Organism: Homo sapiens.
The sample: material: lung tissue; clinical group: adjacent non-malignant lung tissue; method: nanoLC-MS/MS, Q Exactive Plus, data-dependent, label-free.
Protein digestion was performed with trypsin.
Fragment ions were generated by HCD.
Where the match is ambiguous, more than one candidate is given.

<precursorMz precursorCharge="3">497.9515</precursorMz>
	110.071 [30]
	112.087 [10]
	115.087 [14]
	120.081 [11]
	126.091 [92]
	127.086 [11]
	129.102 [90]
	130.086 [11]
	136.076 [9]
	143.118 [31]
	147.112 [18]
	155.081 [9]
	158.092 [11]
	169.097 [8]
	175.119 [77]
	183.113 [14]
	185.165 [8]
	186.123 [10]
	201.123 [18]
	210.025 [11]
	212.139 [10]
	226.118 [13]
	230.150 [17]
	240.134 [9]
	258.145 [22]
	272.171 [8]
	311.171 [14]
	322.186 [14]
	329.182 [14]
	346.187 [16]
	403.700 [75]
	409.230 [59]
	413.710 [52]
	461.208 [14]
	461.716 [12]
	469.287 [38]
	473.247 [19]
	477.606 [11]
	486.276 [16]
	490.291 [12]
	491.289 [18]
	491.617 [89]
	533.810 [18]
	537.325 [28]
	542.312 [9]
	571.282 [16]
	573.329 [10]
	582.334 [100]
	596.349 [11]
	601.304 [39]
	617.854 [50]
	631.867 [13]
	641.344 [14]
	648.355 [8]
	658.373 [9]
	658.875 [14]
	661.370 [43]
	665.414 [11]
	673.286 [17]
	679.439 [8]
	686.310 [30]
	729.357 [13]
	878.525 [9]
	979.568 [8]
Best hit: [+42.0106]-KSAPSTGGVKKPHR
Match confidence: firm
Also possible: none close
Elemental formula: C64H110N22O19 | Monoisotopic mass: 1490.8318 Da | Precursor mass error: +0.6 ppm | Share of listed intensity explained: 39% | Source protein: Histone H3.3 (H3-3A, P84243) | Organism: Homo sapiens | Measured neutral mass: 1490.833 Da
Ion assignments:
	110.071 [30] H immonium
	112.087 [10] R-NH3 immonium
	115.087 [14] n/a
	120.081 [11] n/a
	126.091 [92] n/a
	127.086 [11] n/a
	129.102 [90] n/a
	130.086 [11] n/a
	136.076 [9] n/a
	143.118 [31] a1
	147.112 [18] n/a
	155.081 [9] n/a
	158.092 [11] y1-NH3
	169.097 [8] n/a
	175.119 [77] y1
	183.113 [14] n/a
	185.165 [8] n/a
	186.123 [10] n/a
	201.123 [18] n/a
	210.025 [11] n/a
	212.139 [10] n/a
	226.118 [13] n/a
	230.150 [17] a2
	240.134 [9] b2-H2O
	258.145 [22] b2
	272.171 [8] n/a
	311.171 [14] b3-H2O
	322.186 [14] n/a
	329.182 [14] b3
	346.187 [16] n/a
	403.700 [75] n/a
	409.230 [59] y3
	413.710 [52] n/a
	461.208 [14] n/a
	461.716 [12] n/a
	469.287 [38] n/a
	473.247 [19] n/a
	477.606 [11] n/a
	486.276 [16] n/a
	490.291 [12] y9^2
	491.289 [18] n/a
	491.617 [89] n/a
	533.810 [18] y10^2
	537.325 [28] y4
	542.312 [9] b11^2
	571.282 [16] n/a
	573.329 [10] y11-H2O^2
	582.334 [100] y11^2
	596.349 [11] n/a
	601.304 [39] n/a
	617.854 [50] y12^2
	631.867 [13] n/a
	641.344 [14] n/a
	648.355 [8] n/a
	658.373 [9] n/a
	658.875 [14] n/a
	661.370 [43] y13^2
	665.414 [11] y5
	673.286 [17] n/a
	679.439 [8] n/a
	686.310 [30] n/a
	729.357 [13] n/a
	878.525 [9] y8
	979.568 [8] y9